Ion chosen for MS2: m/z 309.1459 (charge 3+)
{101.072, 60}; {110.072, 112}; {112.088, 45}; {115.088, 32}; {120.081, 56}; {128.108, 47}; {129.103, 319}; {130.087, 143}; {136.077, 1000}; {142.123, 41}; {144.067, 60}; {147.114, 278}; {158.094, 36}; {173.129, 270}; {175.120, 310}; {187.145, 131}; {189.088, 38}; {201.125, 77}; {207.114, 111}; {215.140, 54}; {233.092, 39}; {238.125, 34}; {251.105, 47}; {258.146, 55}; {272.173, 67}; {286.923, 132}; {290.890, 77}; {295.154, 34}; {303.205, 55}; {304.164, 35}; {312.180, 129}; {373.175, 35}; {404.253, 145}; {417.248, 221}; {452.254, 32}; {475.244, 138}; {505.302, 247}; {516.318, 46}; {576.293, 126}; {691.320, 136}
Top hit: AYDTYHR 99%
Modified residues: none
Molecular formula: C41H56N12O13
Cleavages seen: 5 of 6
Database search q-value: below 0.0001
Protein: Protein-lysine N-trimethyltransferase SMYD5 (101736384, A0A8R1WE22)
Protein positions: 108-114
Taxon: Bombyx mori
Measured neutral mass: 924.416 Da
Ion assignments:
mz,ion
175.120,y(1)
312.180,y(2)
475.244,y(3)
238.125,y(3) 2+
576.293,y(4)
691.320,y(5)
158.094,y(1)-NH3
295.154,y(2)-NH3
207.114,a(2)
110.072,immonium H
112.088,immonium R-NH3
136.077,immonium Y

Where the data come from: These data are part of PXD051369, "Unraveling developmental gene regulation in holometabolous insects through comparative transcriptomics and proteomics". Source organism: Bombyx mori. Recorded for this sample: material: whole animal; time: egg, freshly laid (white); stage: egg. The peptides come from proteins digested with trypsin. The peptide ions were fragmented by HCD; the mass spectrometer was Orbitrap Exploris 480.